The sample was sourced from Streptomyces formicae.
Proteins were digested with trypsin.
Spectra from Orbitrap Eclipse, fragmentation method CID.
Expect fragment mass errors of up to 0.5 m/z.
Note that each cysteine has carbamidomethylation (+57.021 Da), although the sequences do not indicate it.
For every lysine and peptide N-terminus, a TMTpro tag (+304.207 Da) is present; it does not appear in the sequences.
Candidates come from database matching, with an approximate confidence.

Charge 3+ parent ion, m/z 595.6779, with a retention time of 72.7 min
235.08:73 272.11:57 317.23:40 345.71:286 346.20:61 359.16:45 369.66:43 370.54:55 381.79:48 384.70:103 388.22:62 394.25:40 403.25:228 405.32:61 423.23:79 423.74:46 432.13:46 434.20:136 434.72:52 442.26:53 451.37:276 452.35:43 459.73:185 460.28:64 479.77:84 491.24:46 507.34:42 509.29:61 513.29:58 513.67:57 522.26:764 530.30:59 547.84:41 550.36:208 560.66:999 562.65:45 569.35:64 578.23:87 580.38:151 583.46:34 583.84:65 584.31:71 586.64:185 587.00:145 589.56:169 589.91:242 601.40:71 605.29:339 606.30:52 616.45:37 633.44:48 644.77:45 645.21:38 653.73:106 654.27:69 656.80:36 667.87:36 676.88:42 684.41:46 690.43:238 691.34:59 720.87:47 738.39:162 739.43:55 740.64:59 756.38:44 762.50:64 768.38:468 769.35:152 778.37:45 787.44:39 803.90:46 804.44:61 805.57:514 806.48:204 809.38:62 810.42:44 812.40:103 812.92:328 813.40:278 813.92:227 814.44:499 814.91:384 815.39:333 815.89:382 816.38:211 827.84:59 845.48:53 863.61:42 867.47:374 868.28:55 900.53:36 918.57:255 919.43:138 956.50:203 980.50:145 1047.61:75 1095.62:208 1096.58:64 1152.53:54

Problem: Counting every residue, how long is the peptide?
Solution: 13 residues in total.

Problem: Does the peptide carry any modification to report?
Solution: No modification to report.

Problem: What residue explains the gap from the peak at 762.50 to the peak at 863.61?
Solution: The gap amounts to 101.11; the matching residue is threonine (T) at residue mass 101.05.

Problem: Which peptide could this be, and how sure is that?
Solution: SWIATLAHQQAVR
Probability correct: 90%
Other candidates: none close

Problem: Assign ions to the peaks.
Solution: [(589.91, "p-H2O^3+"), (403.25, "y11^3+"), (550.36, "a2"), (738.39, "y6"), (578.23, "b2"), (479.77, "b6-H2O^2+"), (1047.61, "b7"), (601.40, "y5"), (762.50, "b4"), (809.38, "y7"), (405.32, "y7^2+"), (739.43, "y6 isotope"), (845.48, "b5-H2O"), (369.66, "y6^2+"), (863.61, "b5"), (547.84, "y10^2+")]

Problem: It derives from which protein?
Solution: RNA polymerase sigma-70 region 2 domain-containing protein (KY5_3553, A0A291QA43), residues 77 to 89.

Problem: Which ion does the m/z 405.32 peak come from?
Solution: The peak at m/z 405.32 is assigned to y7^2+, which represents the last 7 residues (AHQQAVR), charge 2+.